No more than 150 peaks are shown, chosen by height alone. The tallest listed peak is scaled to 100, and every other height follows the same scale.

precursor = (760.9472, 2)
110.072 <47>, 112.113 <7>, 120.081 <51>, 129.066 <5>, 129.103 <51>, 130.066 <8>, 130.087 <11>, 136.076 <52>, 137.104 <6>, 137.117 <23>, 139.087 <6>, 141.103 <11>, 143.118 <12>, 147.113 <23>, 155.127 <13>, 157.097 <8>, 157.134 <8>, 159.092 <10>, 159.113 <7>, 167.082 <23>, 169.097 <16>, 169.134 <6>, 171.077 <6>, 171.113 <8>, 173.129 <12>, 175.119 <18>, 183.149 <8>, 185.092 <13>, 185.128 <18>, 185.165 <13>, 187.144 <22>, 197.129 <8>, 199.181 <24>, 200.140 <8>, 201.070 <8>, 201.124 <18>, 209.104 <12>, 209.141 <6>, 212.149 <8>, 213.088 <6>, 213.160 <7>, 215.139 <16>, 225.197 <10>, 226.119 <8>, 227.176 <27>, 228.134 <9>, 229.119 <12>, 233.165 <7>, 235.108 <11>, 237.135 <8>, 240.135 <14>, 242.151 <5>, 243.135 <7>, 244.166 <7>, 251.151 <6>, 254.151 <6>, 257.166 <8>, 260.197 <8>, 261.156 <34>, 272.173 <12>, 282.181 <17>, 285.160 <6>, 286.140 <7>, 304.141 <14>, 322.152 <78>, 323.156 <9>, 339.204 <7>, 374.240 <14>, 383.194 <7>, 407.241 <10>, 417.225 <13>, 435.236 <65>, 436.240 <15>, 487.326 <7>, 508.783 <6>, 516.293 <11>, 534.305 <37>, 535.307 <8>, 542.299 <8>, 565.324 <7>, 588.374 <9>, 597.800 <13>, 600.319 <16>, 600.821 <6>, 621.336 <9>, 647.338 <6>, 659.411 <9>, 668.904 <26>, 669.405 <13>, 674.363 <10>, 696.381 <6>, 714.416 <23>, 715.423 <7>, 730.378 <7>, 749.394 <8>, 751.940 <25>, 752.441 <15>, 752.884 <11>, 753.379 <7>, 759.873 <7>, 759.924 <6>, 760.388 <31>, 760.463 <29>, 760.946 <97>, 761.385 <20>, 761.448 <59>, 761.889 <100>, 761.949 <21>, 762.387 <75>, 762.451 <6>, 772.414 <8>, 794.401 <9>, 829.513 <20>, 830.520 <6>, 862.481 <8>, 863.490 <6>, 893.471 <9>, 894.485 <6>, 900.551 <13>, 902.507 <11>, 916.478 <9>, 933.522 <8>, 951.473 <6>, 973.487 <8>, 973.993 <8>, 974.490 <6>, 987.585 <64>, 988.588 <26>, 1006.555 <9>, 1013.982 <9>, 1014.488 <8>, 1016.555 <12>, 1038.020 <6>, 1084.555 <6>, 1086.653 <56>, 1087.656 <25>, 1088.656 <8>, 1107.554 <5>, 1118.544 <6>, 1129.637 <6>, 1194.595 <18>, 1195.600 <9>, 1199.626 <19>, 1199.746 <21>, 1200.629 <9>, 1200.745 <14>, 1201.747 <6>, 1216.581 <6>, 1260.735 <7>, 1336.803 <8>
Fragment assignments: 147.113 is y1, 261.156 is y2, 374.240 is y3, 487.326 is y4, 588.374 is y5, 659.411 is y6, 829.513 is y8, 900.551 is y9, 987.585 is y10, 1086.653 is y11, 1199.746 is y12, 1336.803 is y13, 668.904 is y13++, 185.092 is b2, 322.152 is b3, 435.236 is b4, 534.305 is b5, 621.336 is b6, 749.394 is b8, 862.481 is b9, 933.522 is b10, 1260.735 is b13, 129.103 is y1-H2O, 130.087 is y1-NH3, 167.082 is b2-H2O, 304.141 is b3-H2O, 417.225 is b4-H2O, 516.293 is b5-H2O, 674.363 is b7-H2O, 1016.555 is b11-H2O, 508.783 is b11-H2O++, 1129.637 is b12-H2O, 565.324 is b12-H2O++, 157.097 is a2, 407.241 is a4, 751.940 is parent-H2O++, 760.946 is parent++, 129.066 is int. AG, 143.118 is int. GI-CO, 157.134 is int. IA-CO, 171.113 is int. GI, 185.128 is int. IA, 185.165 is int. LV-CO, 187.144 is int. TL-CO, 197.129 is int. TL-H2O, 199.181 is int. LI-CO, 200.140 is int. IN-CO, 209.104 is int. AH, 213.160 is int. LV, 215.139 is int. TL, 227.176 is int. LI, 228.134 is int. IN, 242.151 is int. AGI, 251.151 is int. HL, 110.072 is imm H, 323.156 is b3 M+1, 436.240 is b4 M+1, 535.307 is b5 M+1, 669.405 is y13++ M+1, 752.441 is parent-H2O++ M+1, 761.448 is parent++ M+1, 761.949 is parent++ M+2, 762.451 is parent++ M+3, 830.520 is y8 M+1, 863.490 is b9 M+1, 988.588 is y10 M+1, 1087.656 is y11 M+1, 1088.656 is y11 M+2, 1200.745 is y12 M+1, 1201.747 is y12 M+2
Peptide candidates:
#1 [+42.0106]-AAHLVSAGIATLINK [likely, 70%]
Observed mass: 1519.880 Da

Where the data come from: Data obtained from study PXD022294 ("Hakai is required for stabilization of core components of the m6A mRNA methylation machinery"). The biological source of the sample is Drosophila melanogaster. Sample details: strain: S2R+; material: cells; silac mix: Hakai knockdown (heavy) vs lacZ control knockdown (light), forward. Proteolysis: trypsin. MS2 spectra: HCD, acquired on Q Exactive Plus.